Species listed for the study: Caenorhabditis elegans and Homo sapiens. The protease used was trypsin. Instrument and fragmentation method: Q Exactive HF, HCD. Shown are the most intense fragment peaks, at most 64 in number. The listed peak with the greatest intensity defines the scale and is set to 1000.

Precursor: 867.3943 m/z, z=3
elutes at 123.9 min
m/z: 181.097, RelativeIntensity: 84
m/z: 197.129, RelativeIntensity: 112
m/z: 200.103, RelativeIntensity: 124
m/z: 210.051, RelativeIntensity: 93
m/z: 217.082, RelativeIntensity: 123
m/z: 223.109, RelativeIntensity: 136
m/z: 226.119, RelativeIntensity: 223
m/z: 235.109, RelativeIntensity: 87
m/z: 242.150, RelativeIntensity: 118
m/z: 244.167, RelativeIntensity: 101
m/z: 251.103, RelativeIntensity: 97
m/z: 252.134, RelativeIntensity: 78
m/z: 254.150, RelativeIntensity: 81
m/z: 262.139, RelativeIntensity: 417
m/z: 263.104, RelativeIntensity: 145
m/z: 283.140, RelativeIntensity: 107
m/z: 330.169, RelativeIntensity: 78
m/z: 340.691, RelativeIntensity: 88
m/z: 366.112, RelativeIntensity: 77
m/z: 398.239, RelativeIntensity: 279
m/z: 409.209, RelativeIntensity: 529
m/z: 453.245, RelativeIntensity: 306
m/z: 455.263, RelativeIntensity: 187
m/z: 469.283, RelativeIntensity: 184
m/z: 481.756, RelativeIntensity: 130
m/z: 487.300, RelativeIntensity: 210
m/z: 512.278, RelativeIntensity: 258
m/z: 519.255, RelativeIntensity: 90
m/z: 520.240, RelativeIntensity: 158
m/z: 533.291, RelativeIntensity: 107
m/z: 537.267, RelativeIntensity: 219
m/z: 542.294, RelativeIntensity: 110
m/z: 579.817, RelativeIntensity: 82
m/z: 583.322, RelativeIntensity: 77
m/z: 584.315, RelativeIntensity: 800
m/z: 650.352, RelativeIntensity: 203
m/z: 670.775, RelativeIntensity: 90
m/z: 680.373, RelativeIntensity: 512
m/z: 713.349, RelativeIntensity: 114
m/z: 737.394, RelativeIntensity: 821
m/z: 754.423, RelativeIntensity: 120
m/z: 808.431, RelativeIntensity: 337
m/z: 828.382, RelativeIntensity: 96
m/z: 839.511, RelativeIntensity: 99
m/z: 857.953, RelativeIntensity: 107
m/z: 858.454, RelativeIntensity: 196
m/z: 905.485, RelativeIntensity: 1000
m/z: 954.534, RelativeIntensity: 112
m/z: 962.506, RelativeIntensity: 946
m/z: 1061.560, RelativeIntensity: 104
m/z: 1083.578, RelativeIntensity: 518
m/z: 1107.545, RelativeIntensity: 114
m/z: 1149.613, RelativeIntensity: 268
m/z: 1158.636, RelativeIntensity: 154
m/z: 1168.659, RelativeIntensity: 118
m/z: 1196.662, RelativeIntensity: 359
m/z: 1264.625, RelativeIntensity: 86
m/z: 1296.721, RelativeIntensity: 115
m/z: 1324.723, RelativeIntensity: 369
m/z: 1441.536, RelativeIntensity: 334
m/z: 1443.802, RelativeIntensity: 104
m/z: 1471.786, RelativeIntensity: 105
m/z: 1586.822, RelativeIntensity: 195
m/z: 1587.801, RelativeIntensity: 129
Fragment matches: 244.167 [y2 +PK], 398.239 [y4 +PG], 455.263 [y5 +G], 512.278 [y6 +G], 583.322 [y7 +A], 680.373 [y8 +P], 340.691 [y8++], 737.394 [y9 +G], 808.431 [y10 +A], 905.485 [y11 +P], 453.245 [y11++], 962.506 [y12 +G], 481.756 [y12++], 1158.636 [y14 +PV], 579.817 [y14++], 713.349 [b7], 226.119 [int GPA], 252.134 [int PGP], 254.150 [int PVG], 283.140 [int GPAG]
Candidate: EKPTAADFC(+57.02)FDC(+57.02)PVGPAGPAGGPGPK
Probability: 90%
PTMs: carbamidomethylation on C9 and carbamidomethylation on C12; Molecular formula: C114H170N30O36S2; Explained intensity: 42%; Protein match: Nematode cuticle collagen N-terminal domain-containing protein (col-20, P91249); Neutral mass: 2599.161 Da; Peptide ends: one end was not made by the enzyme